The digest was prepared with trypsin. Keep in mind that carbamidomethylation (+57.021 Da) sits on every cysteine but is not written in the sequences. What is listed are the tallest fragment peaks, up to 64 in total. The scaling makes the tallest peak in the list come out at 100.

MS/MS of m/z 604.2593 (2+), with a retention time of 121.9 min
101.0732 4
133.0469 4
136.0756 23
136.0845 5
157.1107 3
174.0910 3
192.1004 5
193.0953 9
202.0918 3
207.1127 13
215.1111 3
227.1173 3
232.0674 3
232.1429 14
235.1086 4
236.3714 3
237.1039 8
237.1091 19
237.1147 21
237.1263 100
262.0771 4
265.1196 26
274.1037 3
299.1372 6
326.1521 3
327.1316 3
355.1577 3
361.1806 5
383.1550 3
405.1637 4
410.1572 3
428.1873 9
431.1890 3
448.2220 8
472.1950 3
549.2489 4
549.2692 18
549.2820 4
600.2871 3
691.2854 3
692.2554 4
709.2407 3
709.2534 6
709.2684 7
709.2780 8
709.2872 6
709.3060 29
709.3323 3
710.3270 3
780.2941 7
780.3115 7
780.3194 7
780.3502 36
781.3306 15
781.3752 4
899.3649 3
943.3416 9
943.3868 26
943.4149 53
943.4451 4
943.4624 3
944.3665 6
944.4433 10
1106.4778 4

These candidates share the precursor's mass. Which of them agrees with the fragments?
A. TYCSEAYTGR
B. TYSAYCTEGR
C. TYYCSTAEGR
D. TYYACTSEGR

D; TYYACTSEGR.

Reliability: 99%
Explained peaks: 133.0469: imm(C(cam)), 136.0756: imm(Y), 157.1107: y1-H2O, 207.1127: internal YA-CO, 215.1111: y2-NH3, 232.1429: y2, 235.1086: internal YA, 237.1263: a2, 265.1196: b2, 274.1037: internal SEG, 299.1372: internal YY-CO, 327.1316: internal YY, 355.1577: y6(2+), 361.1806: y3, 410.1572: b3-H2O, 428.1873: b3, 431.1890: y4-NH3, 448.2220: y4, 472.1950: y8(2+), 549.2692: y5, 691.2854: y6-H2O, 692.2554: y6-NH3, 709.2872: y6, 780.3194: y7, 943.3868: y8, 1106.4778: y9